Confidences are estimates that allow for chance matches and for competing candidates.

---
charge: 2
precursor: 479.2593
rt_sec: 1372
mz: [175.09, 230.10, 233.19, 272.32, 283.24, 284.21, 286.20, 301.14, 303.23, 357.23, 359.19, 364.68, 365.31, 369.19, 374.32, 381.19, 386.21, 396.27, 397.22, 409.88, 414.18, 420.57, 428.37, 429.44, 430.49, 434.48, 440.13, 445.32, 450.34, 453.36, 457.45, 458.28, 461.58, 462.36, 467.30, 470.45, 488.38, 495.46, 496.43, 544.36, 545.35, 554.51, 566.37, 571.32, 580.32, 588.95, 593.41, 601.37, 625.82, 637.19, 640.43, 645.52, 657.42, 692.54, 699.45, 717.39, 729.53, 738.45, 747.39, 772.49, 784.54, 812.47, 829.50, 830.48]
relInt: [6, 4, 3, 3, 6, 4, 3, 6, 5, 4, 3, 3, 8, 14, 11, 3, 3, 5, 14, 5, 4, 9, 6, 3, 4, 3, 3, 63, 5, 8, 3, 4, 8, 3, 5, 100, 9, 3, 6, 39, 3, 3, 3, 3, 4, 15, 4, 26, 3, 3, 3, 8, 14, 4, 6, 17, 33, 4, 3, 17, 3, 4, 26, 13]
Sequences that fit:
- QGDLVAAQR: 99%
Modifications: none | Precursor error: +0.1 ppm | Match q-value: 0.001 | Neutral mass: 956.504 Da | Residues the ladder does not order: none
Peak labels: 175.09 is y1; 283.24 is b3-H2O; 286.20 is y2-NH3; 301.14 is b3; 303.23 is y2; 357.23 is y3-NH3; 374.32 is y3; 396.27 is b4-H2O; 397.22 is b4-NH3; 414.18 is b4; 445.32 is y4; 470.45 is parent-H2O^2; 544.36 is y5; 545.35 is y5 iso1; 566.37 is b6-H2O; 640.43 is y6-NH3; 657.42 is y6; 772.49 is y7; 812.47 is y8-NH3; 829.50 is y8; 830.48 is y8 iso1

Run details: Cell pellet bead-beaten in RIPA buffer; proteins separated on 3-8% Tris-acetate gel, silver-stained, sliced by size range, reduced, alkylated, trypsin-digested in gel; nanoLC-MS/MS on Orbitrap Fusion Lumos. Sample conditions: run type: fraction series; organism: Candidatus Nanohaloarchaeum antarcticus with Halorubrum lacusprofundi (enrichment co-culture); material: cells (whole cell protein extract); extract: SDS-PAGE gel slice, in-gel trypsin digest; fraction: gel slice 95-175 kDa. Digestion was done with trypsin. The instrument in this experiment was Orbitrap Fusion Lumos. Fragment m/z values are accurate only to about 0.5.